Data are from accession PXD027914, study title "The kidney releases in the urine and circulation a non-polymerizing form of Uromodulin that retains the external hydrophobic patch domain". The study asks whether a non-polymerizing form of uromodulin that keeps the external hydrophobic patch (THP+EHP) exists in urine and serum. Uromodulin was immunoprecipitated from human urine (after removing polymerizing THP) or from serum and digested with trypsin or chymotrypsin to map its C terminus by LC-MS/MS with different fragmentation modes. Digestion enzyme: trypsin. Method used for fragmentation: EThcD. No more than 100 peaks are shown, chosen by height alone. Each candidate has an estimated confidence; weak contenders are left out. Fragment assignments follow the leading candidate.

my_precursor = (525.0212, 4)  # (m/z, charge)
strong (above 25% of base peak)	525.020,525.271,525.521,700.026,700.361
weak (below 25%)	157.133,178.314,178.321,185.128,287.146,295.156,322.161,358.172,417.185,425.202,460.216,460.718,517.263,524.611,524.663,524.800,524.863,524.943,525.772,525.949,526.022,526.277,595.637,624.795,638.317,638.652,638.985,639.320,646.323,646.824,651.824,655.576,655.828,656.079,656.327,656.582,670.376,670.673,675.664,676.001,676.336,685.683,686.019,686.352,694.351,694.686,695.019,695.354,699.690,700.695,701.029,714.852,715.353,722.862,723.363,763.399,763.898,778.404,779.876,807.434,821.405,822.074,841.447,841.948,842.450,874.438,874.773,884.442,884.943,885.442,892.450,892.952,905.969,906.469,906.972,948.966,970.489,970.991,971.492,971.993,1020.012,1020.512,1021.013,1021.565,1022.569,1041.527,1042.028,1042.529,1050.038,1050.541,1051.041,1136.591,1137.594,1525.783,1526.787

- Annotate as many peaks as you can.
  295.16 y4++ | 722.86 y11++ | 892.45 y14++ +LPE | 638.32 y15+++ +E | 417.19 z3 +EER | 287.15 z4++ +R | 425.20 z6++ +FE | 646.32 z10++ | 714.85 z11++ +H | 884.44 z14++ +LPE | 948.97 z15++ +E | 670.67 z16+++ +L | 185.13 b2 +AL | 670.38 c6 | 807.43 c7 +H | 1136.59 c10 +LTD | 1525.78 c13 +LFE | 763.40 c13++ | 841.45 c14++ +R | 905.97 c15++ +E | 970.49 c16++ +E | 157.13 a2 | 525.02 precursor++++ | 699.69 precursor+++ | 525.27 precursor++++ isotope | 525.52 precursor++++ 2nd isotope | 525.77 precursor++++ 3rd isotope | 638.65 y15+++ isotope | 638.99 y15+++ 2nd isotope | 639.32 y15+++ 3rd isotope | 646.82 z10++ isotope | 700.03 precursor+++ isotope | 700.36 precursor+++ 2nd isotope | 700.70 precursor+++ 3rd isotope | 715.35 z11++ isotope | 723.36 y11++ isotope | 763.90 c13++ isotope | 841.95 c14++ isotope | 842.45 c14++ 2nd isotope | 884.94 z14++ isotope | 885.44 z14++ 2nd isotope | 892.95 y14++ isotope | 906.47 c15++ isotope | 906.97 c15++ 2nd isotope | 970.99 c16++ isotope | 971.49 c16++ 2nd isotope | 971.99 c16++ 3rd isotope | 1137.59 c10 isotope | 1526.79 c13 isotope

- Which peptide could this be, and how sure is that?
  ALELPEHLTDLFEREER
Estimated probability: 0.99

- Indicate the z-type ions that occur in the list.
  z3, z4, z6, z10, z11, z14, z15 and z16.

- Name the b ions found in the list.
  b2.

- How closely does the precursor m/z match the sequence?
  The m/z should be 525.0207 in theory, so the error is +0.9 ppm.